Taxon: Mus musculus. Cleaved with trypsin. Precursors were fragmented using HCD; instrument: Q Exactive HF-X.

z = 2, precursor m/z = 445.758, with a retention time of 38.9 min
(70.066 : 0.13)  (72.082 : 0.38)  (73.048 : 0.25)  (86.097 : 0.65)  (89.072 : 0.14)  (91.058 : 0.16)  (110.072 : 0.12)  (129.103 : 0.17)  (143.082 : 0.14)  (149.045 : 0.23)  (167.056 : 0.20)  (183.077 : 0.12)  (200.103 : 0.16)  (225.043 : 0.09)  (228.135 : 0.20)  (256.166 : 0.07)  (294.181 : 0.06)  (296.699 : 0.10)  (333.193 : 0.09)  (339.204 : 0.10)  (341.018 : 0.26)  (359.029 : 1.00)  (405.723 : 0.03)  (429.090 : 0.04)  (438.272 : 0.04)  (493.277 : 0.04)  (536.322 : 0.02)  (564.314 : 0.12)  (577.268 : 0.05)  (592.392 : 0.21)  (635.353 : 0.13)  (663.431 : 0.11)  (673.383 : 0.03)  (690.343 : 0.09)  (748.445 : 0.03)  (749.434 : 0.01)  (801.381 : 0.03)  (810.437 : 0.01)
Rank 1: AALAAAQFK
Confidence: secure, 99%
PTMs: none
Elemental formula: C41H67N11O11
Bonds covered: 5 of 8
Protein match: Probable JmjC domain-containing histone demethylation protein 2C (Jmjd1c, Q69ZK6)
Location: 1298-1306
Explained peaks:
  86.097 immonium L/I
  129.103 y1-18
  143.082 b2
  256.166 b3
  294.181 y2
  493.277 y4
  564.314 y5
  635.353 y6
  748.445 y7